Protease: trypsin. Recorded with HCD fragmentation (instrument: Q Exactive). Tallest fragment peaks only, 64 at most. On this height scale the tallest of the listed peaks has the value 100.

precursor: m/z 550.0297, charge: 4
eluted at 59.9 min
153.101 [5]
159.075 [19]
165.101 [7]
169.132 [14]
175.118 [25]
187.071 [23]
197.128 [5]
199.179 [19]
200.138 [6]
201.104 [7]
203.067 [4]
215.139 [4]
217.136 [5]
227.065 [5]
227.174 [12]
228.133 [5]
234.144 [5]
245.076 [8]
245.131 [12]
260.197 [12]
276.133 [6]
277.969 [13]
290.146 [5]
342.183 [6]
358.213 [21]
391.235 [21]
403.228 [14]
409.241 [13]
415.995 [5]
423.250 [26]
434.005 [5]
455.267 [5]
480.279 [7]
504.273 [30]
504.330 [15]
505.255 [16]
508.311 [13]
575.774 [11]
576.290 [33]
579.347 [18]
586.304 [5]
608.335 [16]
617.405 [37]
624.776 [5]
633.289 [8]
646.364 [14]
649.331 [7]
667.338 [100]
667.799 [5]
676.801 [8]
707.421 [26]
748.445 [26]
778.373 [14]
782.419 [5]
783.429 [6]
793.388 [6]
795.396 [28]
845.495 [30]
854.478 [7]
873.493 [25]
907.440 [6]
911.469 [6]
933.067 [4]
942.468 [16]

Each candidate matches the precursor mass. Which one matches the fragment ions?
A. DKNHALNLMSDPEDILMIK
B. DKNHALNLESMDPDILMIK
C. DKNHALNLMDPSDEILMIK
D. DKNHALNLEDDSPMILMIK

Candidate D. b and y ion matches: 5 for A, 5 for B, 5 for C and 11 for D.

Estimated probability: 99%
Matched peaks: 260.197 y(2) | 391.235 y(3) | 504.330 y(4) | 617.405 y(5) | 748.445 y(6) | 845.495 y(7) | 423.250 y(7)++ | 793.388 b(7) | 575.774 b(10)++ | 633.289 b(11)++ | 676.801 b(12)++ | 911.469 y(16)-H2O++ | 624.776 b(11)-NH3++ | 667.799 b(12)-H2O++ | 342.183 internal PMI | 358.213 internal MIL | 455.267 internal PMIL | 586.304 internal PMILM